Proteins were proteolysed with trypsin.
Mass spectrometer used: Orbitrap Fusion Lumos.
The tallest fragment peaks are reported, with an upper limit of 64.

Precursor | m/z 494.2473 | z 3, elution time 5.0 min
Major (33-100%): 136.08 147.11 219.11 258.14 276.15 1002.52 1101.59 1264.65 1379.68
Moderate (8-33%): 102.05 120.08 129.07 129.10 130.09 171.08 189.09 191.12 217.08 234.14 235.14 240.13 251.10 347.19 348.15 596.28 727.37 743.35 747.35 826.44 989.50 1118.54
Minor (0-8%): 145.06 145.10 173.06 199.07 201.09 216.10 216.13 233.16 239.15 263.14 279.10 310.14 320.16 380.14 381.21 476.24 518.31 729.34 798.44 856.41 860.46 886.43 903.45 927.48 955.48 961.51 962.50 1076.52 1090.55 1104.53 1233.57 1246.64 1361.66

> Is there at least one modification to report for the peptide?
None to report.

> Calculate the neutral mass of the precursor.
Subtract 1.00728 from the m/z and multiply the result by 3: 1479.720 Da.

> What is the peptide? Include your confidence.
TDYVVRPSTGEEK
Confidence: very high, 99%

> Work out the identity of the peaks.
ion	m/z
immonium E	102.05
y1-H2O	129.10
y1-NH3	130.09
immonium Y	136.08
y1	147.11
a2	189.09
b2-H2O	199.07
b2	217.08
YV-CO internal	235.14
DY-CO internal	251.10
y2-H2O	258.14
YV internal	263.14
y2	276.15
DY internal	279.10
b3	380.14
YVVR internal	518.31
y7-H2O	729.34
y7	747.35
y8-NH3	886.43
y8	903.45
y9	1002.52
y10	1101.59
y11-H2O	1246.64
y11	1264.65
y12-H2O	1361.66
y12	1379.68

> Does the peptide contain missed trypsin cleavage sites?
None were missed.

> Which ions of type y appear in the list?
y1, y2, y7, y8, y9, y10, y11 and y12.